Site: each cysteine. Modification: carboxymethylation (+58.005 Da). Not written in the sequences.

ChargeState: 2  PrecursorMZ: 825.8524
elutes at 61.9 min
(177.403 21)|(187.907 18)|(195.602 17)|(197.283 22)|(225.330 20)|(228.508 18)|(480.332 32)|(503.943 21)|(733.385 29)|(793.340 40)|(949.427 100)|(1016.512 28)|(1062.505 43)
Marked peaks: y6 793.340 | y8 +GV 949.427 | y9 +L 1062.505
Proposed sequence: CPDNTLGVDCIEQK [low]

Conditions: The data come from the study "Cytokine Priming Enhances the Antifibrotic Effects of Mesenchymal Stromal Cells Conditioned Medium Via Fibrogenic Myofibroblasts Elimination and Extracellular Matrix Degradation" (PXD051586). Sample: Homo sapiens. Experimental condition: strain: adipose-derived mesenchymal stromal cells; material: conditioned medium; treatment: none (resting); extract: proteins retained on 3 kDa filter. Protein cleavage by trypsin. Data were collected on Orbitrap Fusion.